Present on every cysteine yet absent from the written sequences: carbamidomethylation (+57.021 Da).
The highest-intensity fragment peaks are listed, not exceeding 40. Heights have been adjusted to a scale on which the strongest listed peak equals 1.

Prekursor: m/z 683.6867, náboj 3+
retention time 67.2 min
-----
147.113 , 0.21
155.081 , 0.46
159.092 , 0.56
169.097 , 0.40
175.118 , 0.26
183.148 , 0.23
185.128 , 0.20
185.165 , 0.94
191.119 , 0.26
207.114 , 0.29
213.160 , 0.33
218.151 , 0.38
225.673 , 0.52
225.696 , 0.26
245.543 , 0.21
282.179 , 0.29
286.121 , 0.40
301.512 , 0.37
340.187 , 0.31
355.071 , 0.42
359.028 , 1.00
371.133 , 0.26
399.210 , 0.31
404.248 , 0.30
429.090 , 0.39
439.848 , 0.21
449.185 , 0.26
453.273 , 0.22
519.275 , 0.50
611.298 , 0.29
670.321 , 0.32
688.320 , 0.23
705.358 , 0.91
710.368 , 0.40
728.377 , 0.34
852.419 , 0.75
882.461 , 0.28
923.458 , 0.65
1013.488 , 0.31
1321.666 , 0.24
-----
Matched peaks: y1 +K at 147.113; y2 +A at 218.151; y4 +SV at 404.248; y5 +D at 519.275; y6 +W at 705.358; y7 +F at 852.419; y8 +A at 923.458; y12 at 1321.666; b2 +LV at 213.160; b7 at 728.377; b9 +PG at 882.461; b10 +M at 1013.488; y6-NH3 at 688.320; b6-H2O at 611.298; b7-H2O at 710.368; a2 at 185.165; int. PG at 155.081; int. LA at 185.128; int. PGM at 286.121; Imm-W at 159.092
Peptide: LVGEETVPGMLAFWDSVAK
P(correct): 0.99
Monoisotopic mass: 2048.0289 Da; Precursor error: +4.6 ppm; Explained intensity: 56%; Order not fixed by the main ion series: L1-V2, G3-V7, P8-G9, S16-V17

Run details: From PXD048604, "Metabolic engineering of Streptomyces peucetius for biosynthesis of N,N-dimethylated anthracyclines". The biological material was derived from Streptomyces peucetius subsp. caesius. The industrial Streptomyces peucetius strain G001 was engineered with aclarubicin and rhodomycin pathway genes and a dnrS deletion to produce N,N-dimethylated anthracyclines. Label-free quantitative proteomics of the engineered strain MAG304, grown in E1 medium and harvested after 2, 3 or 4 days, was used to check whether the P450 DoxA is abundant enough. Digest: trypsin. Measured on Q Exactive HF (HCD).